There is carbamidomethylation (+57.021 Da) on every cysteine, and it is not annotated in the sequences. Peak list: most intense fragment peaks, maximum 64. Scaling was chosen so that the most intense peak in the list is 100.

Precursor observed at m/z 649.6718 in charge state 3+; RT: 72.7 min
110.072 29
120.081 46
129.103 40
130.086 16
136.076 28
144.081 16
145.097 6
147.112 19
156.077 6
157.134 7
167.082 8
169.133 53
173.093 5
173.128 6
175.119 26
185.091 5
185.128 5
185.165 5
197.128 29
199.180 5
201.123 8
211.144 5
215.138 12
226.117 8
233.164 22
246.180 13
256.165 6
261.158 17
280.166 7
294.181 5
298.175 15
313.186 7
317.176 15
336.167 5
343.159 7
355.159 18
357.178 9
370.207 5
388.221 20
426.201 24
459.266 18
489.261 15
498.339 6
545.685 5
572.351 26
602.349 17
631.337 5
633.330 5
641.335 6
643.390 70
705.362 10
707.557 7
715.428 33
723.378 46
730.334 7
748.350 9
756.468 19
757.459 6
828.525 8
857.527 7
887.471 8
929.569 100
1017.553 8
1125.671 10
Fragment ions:
immonium F 120.08
y1 175.12
a2 233.16
int. ALA 256.17
b2 261.16
int. PQE 355.16
int. ALAN 370.21
y4 459.27
y5 572.35
y6 643.39
y7 756.47
y8 857.53
y9 1017.55
Leading candidate: LFTVDPQECTIALANVR
Probability correct: 99%
Runners-up: n/a
Mods: only the fixed ones
Calculated monoisotopic mass: 1945.9931 Da
Intensity explained: 28%
Measured neutral mass: 1945.994 Da

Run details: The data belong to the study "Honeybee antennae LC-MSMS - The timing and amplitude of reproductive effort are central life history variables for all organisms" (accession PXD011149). The sample was obtained from Apis mellifera. Digestion was done with trypsin. Data acquired on Q Exactive.